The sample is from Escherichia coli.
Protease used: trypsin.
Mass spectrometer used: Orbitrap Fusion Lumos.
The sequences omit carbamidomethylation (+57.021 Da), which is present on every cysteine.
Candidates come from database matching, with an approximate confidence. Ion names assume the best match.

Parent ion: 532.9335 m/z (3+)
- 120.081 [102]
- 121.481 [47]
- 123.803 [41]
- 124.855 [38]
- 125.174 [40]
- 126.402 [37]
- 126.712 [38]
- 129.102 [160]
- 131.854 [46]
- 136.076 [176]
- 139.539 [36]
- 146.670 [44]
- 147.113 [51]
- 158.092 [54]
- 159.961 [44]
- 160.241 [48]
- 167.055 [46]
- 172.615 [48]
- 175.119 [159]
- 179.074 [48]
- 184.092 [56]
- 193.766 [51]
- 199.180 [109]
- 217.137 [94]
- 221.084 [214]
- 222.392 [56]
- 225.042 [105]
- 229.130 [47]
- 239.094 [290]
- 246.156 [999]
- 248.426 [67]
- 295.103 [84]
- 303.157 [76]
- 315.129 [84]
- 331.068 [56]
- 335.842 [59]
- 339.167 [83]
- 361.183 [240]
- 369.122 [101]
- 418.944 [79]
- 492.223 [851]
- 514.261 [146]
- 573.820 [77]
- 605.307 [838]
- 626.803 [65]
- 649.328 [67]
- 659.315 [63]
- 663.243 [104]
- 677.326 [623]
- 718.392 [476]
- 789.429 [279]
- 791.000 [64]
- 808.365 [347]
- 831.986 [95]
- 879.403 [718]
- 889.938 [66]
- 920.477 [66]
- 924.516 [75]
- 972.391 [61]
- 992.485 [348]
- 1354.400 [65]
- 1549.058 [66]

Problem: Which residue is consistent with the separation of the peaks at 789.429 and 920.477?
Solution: The separation is 131.048, consistent with methionine (M) at residue mass 131.040.

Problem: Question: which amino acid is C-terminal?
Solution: R = arginine.

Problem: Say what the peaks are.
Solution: 175.119 (y1+ +R) | 246.156 (y2+ +A) | 361.183 (y3+ +D) | 492.223 (y4+ +M) | 605.307 (y5+ +I) | 303.157 (y5++) | 718.392 (y6+ +L) | 789.429 (y7+ +A) | 920.477 (y8+ +M) | 514.261 (b5+) | 677.326 (b6+ +Y) | 339.167 (b6++) | 808.365 (b7+ +M) | 879.403 (b8+ +A) | 992.485 (b9+ +L) | 158.092 (y1-NH3+) | 229.130 (y2-NH3+) | 659.315 (b6-H2O+) | 649.328 (a6+) | 315.129 (internal ANE) | 136.076 (imm(Y))

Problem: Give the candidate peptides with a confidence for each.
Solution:
1. KANEAYMALIMDAR - very high

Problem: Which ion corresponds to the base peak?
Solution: Identity of m/z 246.156: y2+ - the last 2 residues (AR), charge 1+.